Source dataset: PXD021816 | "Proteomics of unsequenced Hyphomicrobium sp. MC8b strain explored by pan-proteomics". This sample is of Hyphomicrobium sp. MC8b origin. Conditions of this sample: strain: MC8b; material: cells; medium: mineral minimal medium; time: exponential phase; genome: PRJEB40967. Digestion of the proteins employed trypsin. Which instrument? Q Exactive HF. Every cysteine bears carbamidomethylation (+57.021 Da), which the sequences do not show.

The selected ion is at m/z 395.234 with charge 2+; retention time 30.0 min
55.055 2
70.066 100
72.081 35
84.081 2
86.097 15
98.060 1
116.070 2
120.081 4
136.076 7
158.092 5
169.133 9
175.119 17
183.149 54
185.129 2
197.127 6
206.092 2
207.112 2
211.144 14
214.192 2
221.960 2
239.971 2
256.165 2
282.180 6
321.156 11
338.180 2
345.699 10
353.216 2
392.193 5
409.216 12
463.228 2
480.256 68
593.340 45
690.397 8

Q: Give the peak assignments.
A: 175.12 = y1 +R, 338.18 = y2 +Y, 409.22 = y3 +A, 480.26 = y4 +A, 593.34 = y5 +L, 690.40 = y6 +P, 345.70 = y6²⁺, 197.13 = b2 +VP, 158.09 = y1-NH3, 321.16 = y2-NH3, 392.19 = y3-NH3, 463.23 = y4-NH3, 169.13 = a2, 183.15 = PL-CO internal, 185.13 = LA internal, 211.14 = PL internal, 256.17 = LAA internal, 282.18 = PLA internal, 353.22 = PLAA internal, 70.07 = immonium P, 72.08 = immonium V, 86.10 = immonium L/I, 136.08 = immonium Y

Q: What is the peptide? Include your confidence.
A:
1. VPLAAYR: very strong

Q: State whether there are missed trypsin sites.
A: No, none.

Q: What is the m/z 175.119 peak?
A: The signal at m/z 175.119 corresponds to y1, namely the last residue (R), charge 1+.

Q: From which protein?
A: DNA gyrase subunit A (gyrA, A0A1I7N2R8, Hyphomicrobium facile), residues 553 to 559 (not unique: other genes encoding it, 1).

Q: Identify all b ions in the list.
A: b2.